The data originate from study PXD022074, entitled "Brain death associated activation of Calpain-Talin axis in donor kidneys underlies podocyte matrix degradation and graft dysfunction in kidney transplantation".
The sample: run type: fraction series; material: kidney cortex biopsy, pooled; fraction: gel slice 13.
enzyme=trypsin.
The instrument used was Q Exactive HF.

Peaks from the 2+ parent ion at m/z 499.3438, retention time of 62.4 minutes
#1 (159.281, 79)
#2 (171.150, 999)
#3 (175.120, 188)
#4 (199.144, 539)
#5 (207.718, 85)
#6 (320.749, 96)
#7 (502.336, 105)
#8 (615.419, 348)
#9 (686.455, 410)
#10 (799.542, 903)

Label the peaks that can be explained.
175.12 -> y1, 502.34 -> y4, 615.42 -> y5, 686.46 -> y6, 799.54 -> y7, 199.14 -> b2, 171.15 -> a2

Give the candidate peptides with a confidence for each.
1) VVLALTLLR [0.99]

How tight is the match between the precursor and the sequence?
The error is +3.5 ppm, given a calculated m/z of 499.3421.